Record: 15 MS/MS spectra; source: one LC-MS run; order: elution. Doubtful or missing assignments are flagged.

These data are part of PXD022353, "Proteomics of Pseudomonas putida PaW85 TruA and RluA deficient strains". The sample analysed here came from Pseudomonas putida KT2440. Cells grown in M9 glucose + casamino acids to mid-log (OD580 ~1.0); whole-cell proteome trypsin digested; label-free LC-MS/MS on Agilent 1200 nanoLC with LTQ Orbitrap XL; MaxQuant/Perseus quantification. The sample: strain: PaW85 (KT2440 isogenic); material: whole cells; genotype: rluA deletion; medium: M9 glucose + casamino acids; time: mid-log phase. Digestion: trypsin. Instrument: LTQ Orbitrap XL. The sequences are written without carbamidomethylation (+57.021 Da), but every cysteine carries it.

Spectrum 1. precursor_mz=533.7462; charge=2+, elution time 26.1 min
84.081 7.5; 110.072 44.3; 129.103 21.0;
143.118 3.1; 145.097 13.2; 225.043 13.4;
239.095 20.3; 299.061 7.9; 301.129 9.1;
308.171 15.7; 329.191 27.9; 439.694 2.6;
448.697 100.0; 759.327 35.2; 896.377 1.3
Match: AVHGEEDGPR (confidence 90%)
Mods: none
Elemental formula: C43H67N15O17
Cleavages seen: 3 of 9
Neutral mass: 1065.478 Da
Fragment ions:
H immonium 110.072
a2 143.118
b3 308.171
y3 329.191
y8-H2O++ 439.694
y8++ 448.697
y7 759.327
y8 896.377

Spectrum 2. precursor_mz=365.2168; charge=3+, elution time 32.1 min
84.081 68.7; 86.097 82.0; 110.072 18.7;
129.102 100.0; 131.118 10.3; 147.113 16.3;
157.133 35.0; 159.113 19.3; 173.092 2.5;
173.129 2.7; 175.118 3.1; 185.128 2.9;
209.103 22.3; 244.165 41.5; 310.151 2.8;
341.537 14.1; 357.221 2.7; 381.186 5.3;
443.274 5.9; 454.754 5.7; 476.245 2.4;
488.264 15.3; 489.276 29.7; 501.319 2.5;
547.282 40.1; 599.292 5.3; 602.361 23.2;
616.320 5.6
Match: AHTAVKIEPK (confidence 99%)
Mods: none
Elemental formula: C49H84N14O14
Cleavages seen: 6 of 9
Neutral mass: 1092.629 Da
Fragment ions:
K-NH3 immonium 84.081
L/I immonium 86.097
H immonium 110.072
y1-H2O 129.102
y1 147.113
b2 209.103
y2 244.165
b3 310.151
y9+++ 341.537
b4 381.186
y8++ 443.274

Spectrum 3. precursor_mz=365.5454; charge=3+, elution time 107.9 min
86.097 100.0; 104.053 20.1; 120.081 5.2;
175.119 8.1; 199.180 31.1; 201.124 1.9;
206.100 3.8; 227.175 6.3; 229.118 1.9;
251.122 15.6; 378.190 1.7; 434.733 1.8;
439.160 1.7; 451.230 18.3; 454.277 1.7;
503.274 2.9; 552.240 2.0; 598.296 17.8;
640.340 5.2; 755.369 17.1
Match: LLIDADHLGK (confidence 90%)
Mods: none
Elemental formula: C49H83N13O15
Cleavages seen: 4 of 9
Neutral mass: 1093.614 Da
Fragment ions:
L/I immonium 86.097
a2 199.180
internal ID-CO 201.124
b2 227.175
internal ID 229.118
y7++ 378.190
y8++ 434.733
internal DADH 439.160
y4 454.277
y6 640.340
y7 755.369

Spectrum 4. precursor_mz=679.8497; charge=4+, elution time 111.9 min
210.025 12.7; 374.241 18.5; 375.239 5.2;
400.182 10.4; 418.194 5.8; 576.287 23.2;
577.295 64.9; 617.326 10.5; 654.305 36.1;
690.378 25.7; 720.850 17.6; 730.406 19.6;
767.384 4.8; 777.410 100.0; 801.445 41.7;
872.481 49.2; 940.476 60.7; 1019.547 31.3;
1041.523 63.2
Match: M(ox)GHAGAIISGGKGTADEKFAALQDAGVK (confidence 90%)
Mods: oxidation on M1
Elemental formula: C116H190N34O39S
Cleavages seen: 10 of 27
Neutral mass: 2715.370 Da
Fragment ions:
y4 374.241
b13++ 577.295
y6 617.326
b7 654.305
b16++ 720.850
y7 730.406
b8 767.384
y8 801.445
y9 872.481
y10 1019.547
b22-H2O++ 1041.523

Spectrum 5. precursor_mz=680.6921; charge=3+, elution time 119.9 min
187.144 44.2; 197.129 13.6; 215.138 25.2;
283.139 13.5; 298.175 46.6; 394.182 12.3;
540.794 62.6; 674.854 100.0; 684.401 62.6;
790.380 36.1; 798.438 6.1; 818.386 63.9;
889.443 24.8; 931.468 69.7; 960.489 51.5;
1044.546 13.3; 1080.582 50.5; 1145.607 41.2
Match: NAAHPEVAVAPGQNPGELLR (confidence 90%)
Mods: none
Elemental formula: C88H142N28O28
Cleavages seen: 6 of 19
Neutral mass: 2039.054 Da
Fragment ions:
internal PGQ 283.139
b4 394.182
y10++ 540.794
y6 684.401
b8 790.380
y7 798.438
b9 889.443
b10 960.489
y10 1080.582
Further peaks fit a co-eluting peptide: ITTLIENGELEK, charge 2, m/z 680.37; its peaks: b2 215.138, y7 818.386, y8 931.468, y9 1044.546, y10 1145.607

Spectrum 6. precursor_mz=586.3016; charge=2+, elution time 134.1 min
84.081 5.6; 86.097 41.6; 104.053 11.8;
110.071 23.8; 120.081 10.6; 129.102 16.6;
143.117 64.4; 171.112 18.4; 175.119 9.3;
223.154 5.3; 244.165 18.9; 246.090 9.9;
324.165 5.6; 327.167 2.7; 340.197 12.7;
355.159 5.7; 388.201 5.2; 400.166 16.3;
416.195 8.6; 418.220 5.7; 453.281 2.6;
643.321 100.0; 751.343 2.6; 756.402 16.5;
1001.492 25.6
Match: GLGGMLPGGGMPK (confidence 90%)
Mods: none
Elemental formula: C50H86N14O14S2
Cleavages seen: 4 of 12
Neutral mass: 1170.589 Da
Fragment ions:
K-NH3 immonium 84.081
L/I immonium 86.097
M immonium 104.053
y1-H2O 129.102
a2 143.117
b2 171.112
y2 244.165
internal GGM 246.090
a5 388.201
internal PGGGM 400.166
b5 416.195
y7 643.321
y8 756.402
y11 1001.492

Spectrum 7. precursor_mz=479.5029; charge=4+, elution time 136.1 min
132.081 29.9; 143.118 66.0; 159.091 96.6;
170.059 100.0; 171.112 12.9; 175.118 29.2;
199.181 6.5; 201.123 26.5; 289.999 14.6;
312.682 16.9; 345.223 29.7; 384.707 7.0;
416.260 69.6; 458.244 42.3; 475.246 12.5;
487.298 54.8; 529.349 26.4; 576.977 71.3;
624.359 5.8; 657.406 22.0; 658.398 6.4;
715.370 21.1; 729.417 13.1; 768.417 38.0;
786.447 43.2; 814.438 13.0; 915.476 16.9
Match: WSGSRVDLVFGSHAQLR (confidence 90%)
Mods: none
Elemental formula: C85H131N27O24
Cleavages seen: 7 of 16
Neutral mass: 1913.982 Da
Fragment ions:
W immonium 159.091
y1 175.118
y5++ 312.682
y7++ 384.707
y3 416.260
y8++ 458.244
prec-NH3++++ 475.246
y4 487.298
y16+++ 576.977
y5 624.359
y7 768.417
y8 915.476

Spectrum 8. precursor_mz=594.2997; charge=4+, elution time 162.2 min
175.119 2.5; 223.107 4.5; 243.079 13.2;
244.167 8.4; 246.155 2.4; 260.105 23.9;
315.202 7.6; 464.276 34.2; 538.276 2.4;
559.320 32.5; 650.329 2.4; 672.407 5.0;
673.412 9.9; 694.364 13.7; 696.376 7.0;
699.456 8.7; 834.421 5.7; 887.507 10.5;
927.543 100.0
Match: MPGMDGATLLAQINQHHPSTVR (confidence 60%)
Neutral mass: 2373.170 Da
Fragment ions:
y1 175.119
y9++ 538.276
y5 559.320
y11-NH3++ 650.329
y12++ 694.364
y6 696.376

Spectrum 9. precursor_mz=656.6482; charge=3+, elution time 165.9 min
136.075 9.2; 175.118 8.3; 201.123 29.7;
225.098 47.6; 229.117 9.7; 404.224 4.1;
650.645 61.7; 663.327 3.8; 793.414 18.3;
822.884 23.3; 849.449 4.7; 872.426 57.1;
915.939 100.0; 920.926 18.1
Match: HSVGFDRFNDLFESAAR (confidence 90%)
Mods: none
Elemental formula: C87H126N26O27
Cleavages seen: 7 of 16
Neutral mass: 1966.923 Da
Fragment ions:
y1 175.118
internal DL-CO 201.123
b2 225.098
internal DL 229.117
y4 404.224
prec-H2O+++ 650.645
y11++ 663.327
y7 793.414
y14++ 822.884
y15++ 872.426
y16++ 915.939

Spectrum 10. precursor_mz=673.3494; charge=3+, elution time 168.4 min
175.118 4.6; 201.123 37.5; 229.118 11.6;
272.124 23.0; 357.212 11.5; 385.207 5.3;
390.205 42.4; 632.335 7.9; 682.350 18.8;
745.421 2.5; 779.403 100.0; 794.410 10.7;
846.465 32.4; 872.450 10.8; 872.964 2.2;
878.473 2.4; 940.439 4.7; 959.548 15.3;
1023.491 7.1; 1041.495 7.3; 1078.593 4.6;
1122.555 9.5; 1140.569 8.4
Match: DLFEAQHVTVVPGSYLSR (confidence 90%)
Mods: none
Elemental formula: C91H140N24O28
Cleavages seen: 7 of 17
Neutral mass: 2017.026 Da
Fragment ions:
y1 175.118
a2 201.123
b2 229.118
y7++ 390.205
y6 682.350
y7 779.403
y8 878.473
b8 940.439
b9-H2O 1023.491
b9 1041.495
y10 1078.593
b10-H2O 1122.555
b10 1140.569

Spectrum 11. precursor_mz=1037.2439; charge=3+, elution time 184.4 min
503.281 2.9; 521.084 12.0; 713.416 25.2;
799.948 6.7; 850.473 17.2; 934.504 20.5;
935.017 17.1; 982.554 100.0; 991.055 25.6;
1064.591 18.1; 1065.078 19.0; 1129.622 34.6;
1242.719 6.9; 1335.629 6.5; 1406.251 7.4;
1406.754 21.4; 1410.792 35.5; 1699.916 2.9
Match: GLKPLAVIHGHAAFADTPALFPTAPIGAIDK (confidence 90%)
Mods: none
Elemental formula: C146H229N37O38
Cleavages seen: 8 of 30
Neutral mass: 3108.710 Da
Fragment ions:
y5 503.281
y7 713.416
b16++ 799.948
b17++ 850.473
b19++ 934.504
y10 982.554
b20++ 991.055
b21++ 1064.591
y11 1129.622
y12 1242.719
y28++ 1406.251
y28++ 13C 1406.754
y14 1410.792
b17 1699.916

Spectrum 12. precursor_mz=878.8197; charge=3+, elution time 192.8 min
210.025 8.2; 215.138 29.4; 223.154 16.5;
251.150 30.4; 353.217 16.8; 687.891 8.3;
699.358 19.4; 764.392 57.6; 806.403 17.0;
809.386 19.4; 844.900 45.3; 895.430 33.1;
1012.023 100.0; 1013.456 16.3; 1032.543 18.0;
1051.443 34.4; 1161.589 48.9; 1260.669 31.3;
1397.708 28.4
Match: VASILKPFANPVHVEGFTDNLPIR (confidence 60%)
Neutral mass: 2633.437 Da
Fragment ions:
b4-H2O 353.217
b13++ 687.891
y12++ 699.358
b19++ 1012.023
y9 1032.543
y10 1161.589
y11 1260.669
y12 1397.708

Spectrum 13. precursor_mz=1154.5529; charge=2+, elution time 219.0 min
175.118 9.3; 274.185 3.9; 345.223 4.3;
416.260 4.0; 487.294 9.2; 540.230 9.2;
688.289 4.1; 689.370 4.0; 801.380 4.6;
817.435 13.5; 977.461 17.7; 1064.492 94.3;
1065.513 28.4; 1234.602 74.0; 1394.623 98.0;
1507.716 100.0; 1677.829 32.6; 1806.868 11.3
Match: LMQEEGILCGISCGAAMAAAVR (confidence 99%)
Mods: only the fixed ones
Elemental formula: C94H162N28O31S4
Cleavages seen: 15 of 21
Neutral mass: 2307.091 Da
Fragment ions:
y1 175.118
y2 274.185
y3 345.223
y4 416.260
y5 487.294
b6 688.289
y7 689.370
b7 801.380
y9 817.435
y10 977.461
y11 1064.492
y13 1234.602
y14 1394.623
y15 1507.716
y17 1677.829
y18 1806.868

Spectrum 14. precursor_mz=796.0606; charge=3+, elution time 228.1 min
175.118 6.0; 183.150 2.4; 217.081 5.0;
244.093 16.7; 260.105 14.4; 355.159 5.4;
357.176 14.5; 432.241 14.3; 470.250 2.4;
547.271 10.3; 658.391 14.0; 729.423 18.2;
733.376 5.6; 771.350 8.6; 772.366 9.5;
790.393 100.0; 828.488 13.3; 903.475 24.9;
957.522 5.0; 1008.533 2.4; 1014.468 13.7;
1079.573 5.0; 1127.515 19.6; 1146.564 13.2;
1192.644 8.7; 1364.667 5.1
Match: TDSPEQLDQLLDQIGSVDGVEK (confidence 90%)
Mods: none
Elemental formula: C100H164N26O41
Cleavages seen: 9 of 21
Neutral mass: 2385.160 Da
Fragment ions:
b2 217.081
internal DQ 244.093
internal PEQ 355.159
internal QLD 357.176
y4 432.241
y5 547.271
y7 733.376
b7 771.350
y8 790.393
y9 903.475
b10 1127.515
y11 1146.564

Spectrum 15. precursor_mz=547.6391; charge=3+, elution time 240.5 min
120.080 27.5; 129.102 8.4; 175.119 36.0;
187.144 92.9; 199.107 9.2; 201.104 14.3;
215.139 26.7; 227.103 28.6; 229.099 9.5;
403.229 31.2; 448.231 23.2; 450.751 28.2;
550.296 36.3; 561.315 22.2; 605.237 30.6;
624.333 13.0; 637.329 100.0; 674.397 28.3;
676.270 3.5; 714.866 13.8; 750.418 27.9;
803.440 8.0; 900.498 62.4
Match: EAGVTLAVPELLAAMR (confidence 90%)
Mods: none
Elemental formula: C72H125N19O22S
Cleavages seen: 6 of 15
Neutral mass: 1639.895 Da
Fragment ions:
y1 175.119
y4 448.231
y8++ 450.751
y5 561.315
b7-H2O 624.333
y6 674.397
y7 803.440
y8 900.498